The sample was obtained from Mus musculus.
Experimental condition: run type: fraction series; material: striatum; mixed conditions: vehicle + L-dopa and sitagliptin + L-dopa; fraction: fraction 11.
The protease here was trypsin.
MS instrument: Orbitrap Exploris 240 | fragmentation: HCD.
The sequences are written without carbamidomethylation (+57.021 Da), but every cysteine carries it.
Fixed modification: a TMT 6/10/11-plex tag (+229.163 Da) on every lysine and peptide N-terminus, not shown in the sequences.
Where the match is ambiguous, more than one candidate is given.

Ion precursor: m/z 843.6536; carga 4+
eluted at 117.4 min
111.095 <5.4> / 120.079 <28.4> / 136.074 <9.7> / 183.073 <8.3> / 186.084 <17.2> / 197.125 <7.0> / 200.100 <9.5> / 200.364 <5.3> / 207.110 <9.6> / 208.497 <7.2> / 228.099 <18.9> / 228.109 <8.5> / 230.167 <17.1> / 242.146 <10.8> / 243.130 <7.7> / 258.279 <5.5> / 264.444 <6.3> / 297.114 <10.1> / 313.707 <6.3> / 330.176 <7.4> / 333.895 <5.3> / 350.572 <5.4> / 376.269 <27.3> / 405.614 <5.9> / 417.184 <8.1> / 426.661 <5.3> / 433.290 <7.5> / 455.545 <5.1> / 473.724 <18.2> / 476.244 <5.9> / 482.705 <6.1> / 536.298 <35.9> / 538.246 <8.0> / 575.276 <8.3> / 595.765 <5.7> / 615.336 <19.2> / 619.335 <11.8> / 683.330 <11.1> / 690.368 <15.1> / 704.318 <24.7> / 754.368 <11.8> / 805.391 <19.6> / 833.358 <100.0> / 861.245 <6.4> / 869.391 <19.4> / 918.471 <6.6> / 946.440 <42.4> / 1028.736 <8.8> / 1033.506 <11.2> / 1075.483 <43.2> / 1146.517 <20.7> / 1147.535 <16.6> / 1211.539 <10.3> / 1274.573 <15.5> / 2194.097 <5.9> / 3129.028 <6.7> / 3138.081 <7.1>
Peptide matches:
1) ESEEELEAQISFLQGQLNDLDAM[Oxidation]CK - 99%
Modifications: oxidation on M23; Molecular formula: C137[13C]8H233N33[15N]2O52S2; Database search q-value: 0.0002; From protein: TBC1 domain family member 5 (Tbc1d5, Q80XQ2); Protein positions: 607-631
Matched peaks: {"b5+": 833.358, "b7+": 1075.483, "b6+": 946.440, "y2+": 536.298, "Imm-F": 120.079, "y1+": 376.269, "b4+": 704.318, "b8+": 1146.517, "y5-CH4SO+": 805.391, "y5+": 869.391, "internal-QG": 186.084, "cleaved tag": 230.167, "y8-CH4SO+": 1147.535, "b9+": 1274.573, "y4-CH4SO+": 690.368, "y4+": 754.368, "y3-CH4SO+": 619.335, "y7-CH4SO+": 1033.506, "y3+": 683.330, "internal-QI": 242.146, "y8+": 1211.539, "internal-AQ": 200.100, "b3+": 575.276, "internal-EL": 243.130, "y6-CH4SO+": 918.471, "internal-QISF": 476.244}